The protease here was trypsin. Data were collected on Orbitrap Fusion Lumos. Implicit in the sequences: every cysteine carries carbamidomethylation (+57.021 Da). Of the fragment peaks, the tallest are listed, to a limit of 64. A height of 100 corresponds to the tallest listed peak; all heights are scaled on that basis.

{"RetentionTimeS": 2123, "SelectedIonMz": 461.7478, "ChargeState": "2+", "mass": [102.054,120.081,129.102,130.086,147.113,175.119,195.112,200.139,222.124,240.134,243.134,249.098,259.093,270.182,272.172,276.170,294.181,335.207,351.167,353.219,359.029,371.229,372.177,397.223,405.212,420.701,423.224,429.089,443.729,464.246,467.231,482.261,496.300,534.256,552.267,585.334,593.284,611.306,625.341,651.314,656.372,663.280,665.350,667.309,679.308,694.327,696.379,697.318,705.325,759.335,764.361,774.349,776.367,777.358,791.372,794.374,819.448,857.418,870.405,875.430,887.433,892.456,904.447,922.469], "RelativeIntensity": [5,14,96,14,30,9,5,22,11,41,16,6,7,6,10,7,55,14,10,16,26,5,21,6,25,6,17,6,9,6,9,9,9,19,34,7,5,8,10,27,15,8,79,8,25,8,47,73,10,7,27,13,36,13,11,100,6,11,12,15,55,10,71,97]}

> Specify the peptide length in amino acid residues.
Residue count: 7.

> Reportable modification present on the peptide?
Nope.

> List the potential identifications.
EKLEEFK (confidence 0.99)

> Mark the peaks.
  129.102 y1-H2O+
  665.350 y5+
  294.181 y2+
  240.134 b2-H2O+
  552.267 y4+
  147.113 y1+
  405.212 y3-H2O+
  372.177 int(LEE)
  534.256 y4-H2O+
  423.224 y3+
  353.219 b3-H2O+
  120.081 Imm-F
  130.086 y1-NH3+
  482.261 b4-H2O+
  611.306 b5-H2O+
  276.170 y2-H2O+
  397.223 y6++
  102.054 a1+
  371.229 b3+